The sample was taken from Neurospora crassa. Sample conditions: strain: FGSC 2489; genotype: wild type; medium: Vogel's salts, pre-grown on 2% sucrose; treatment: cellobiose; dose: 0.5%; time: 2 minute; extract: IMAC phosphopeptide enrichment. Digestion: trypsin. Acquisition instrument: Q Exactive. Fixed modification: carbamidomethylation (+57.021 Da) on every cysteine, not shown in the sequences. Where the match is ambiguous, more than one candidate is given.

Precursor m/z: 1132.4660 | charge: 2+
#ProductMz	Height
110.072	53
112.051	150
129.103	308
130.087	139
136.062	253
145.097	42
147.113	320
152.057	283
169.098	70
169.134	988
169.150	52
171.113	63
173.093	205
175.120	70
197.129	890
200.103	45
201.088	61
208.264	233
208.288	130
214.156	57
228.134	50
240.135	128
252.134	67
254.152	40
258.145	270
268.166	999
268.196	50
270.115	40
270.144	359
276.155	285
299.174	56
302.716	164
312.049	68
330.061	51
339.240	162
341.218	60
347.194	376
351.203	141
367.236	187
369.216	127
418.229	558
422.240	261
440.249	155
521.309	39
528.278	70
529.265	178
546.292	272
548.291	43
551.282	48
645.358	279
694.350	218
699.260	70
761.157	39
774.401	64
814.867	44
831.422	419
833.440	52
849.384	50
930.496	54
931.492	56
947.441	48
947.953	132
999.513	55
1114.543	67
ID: KEGEEEVKAEET(+79.97)ET(+79.97)PAEAK - 0.60
Identified fragments: 147.11 y1+; 347.19 y3+; 418.23 y4+; 258.15 b2+; 129.10 y1-H2O+; 130.09 y1-NH3+; 240.14 b2-H2O+